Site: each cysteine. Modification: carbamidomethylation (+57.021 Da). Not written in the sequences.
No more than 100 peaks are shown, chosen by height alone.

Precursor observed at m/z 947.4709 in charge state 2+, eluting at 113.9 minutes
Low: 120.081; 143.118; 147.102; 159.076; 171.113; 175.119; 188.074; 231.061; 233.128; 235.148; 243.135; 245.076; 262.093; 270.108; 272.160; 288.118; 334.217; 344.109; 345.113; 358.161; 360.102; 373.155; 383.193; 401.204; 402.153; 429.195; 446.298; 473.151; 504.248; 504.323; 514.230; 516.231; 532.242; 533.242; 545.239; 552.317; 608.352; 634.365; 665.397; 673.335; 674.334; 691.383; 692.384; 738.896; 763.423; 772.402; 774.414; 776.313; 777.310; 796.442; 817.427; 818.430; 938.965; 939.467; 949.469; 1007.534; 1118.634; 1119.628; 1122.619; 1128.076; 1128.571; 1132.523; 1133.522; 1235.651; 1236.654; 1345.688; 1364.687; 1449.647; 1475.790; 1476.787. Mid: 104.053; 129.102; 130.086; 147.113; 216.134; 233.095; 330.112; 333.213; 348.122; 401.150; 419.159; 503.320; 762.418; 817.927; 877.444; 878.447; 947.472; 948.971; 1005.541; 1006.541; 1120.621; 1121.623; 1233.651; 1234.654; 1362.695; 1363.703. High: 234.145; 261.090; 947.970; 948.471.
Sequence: MESALEDLKDAGMGLVSK
Estimated confidence: 0.99
Not ruled out: nothing close
Elemental formula: C79H136N20O29S2
Monoisotopic mass: 1892.9224 Da
Mass error: +2.6 ppm
Bonds covered: 16 of 17
Source protein: Flagellar associated protein (CHLRE_14g614850v5, A0A2K3CXH6)
Protein positions: 1209-1226
Precursor neutral mass: 1892.927 Da
Fragment annotation:
234.145 y2
261.090 b2
129.102 y1-18
104.053 imm M
401.150 b4-18
333.213 y3
147.113 y1
348.122 b3
233.095 a2
877.444 y9
1363.703 y13 iso1
330.112 b3-18
1234.654 y12 iso1
419.159 b4
1006.541 y10 iso1
216.134 y2-18
947.472 precursor^2
762.418 y8
878.447 y9 iso1
1005.541 y10
1233.651 y12
130.086 y1-17
503.320 y5
1362.695 y13
817.927 y16^2 iso1
1119.628 y11 iso1
691.383 y7
1118.634 y11
272.160 internal SAL
763.423 y8 iso1
401.204 internal ESAL
673.335 y13-17^2
1235.651 y12 iso2
358.161 internal LED
245.076 internal ED
504.248 a5
776.313 b7
171.113 internal GL
235.148 y2 iso1
532.242 b5
1476.787 y14 iso1
818.430 y16^2 iso2
817.427 y16^2
262.093 b2 iso1
288.118 internal ESA
270.108 internal ESA-18
402.153 b4-18 iso1
692.384 y7 iso1
1236.654 y12 iso3
1475.790 y14
1132.523 b10
504.323 y5 iso1
143.118 internal GL-28
334.217 y3 iso1
243.135 internal LE
514.230 b5-18
1133.522 b10 iso1
429.195 internal ALED
777.310 b7 iso1
533.242 b5 iso1
446.298 y4
159.076 internal SA
634.365 y6

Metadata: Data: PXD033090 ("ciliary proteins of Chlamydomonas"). Derived from Chlamydomonas reinhardtii. Recorded for this sample: strain: 21gr (CC-1690, mt+); genotype: wild type; material: cilia. The digesting enzyme was trypsin. Instrument = Q Exactive HF; fragmentation = HCD.